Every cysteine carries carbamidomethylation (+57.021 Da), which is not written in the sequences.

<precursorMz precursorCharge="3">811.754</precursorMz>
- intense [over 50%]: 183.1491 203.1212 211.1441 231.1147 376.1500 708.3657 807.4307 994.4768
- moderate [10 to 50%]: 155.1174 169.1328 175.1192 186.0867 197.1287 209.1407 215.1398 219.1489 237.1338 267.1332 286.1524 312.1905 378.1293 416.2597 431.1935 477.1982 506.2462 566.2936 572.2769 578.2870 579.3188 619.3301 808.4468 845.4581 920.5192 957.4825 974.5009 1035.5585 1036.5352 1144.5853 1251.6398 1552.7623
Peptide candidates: {"VPILGTYHNTSSGADIVEYIQR": "very likely"}
Elemental formula: C108H169N29O35
Backbone bonds with an ion: 9 of 21
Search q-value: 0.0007
Protein match: Rho-GTPase-activating protein 8 (MMYC01_205592, A0A175W3Z8)
Species: Madurella mycetomatis
Residues the ladder does not order: V1-P2, I3-H8, N9-A14, I20-Q21
Ion assignments:
175.1192: y1
416.2597: y3
579.3188: y4
708.3657: y5
807.4307: y6
920.5192: y7
1035.5585: y8
1552.7623: y14
197.1287: b2
286.1524: y2-NH3
169.1328: a2

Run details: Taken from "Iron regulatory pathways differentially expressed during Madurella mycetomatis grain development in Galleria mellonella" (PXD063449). The sample analysed here came from Madurella mycetomatis. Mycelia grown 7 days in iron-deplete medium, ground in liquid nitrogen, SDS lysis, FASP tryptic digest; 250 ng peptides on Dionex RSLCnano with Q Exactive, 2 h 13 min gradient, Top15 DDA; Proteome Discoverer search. The sample: strain: MM55; material: mycelia; treatment: iron limitation; time: 7 days; medium: iron-deplete yeast nitrogen base with glucose and glutamine, pH 6.5; extract: SDS lysate, FASP tryptic digest. Digest: trypsin. Which instrument and fragmentation? Q Exactive and HCD.